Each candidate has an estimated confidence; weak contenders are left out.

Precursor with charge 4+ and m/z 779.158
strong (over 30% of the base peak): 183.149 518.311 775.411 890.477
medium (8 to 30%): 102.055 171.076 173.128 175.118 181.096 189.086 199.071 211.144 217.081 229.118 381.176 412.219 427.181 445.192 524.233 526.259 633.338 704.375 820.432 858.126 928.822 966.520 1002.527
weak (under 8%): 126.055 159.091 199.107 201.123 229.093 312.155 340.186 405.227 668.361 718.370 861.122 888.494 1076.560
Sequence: unidentified

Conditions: Proteolytic enzyme: trypsin. Instrument of acquisition: Q Exactive.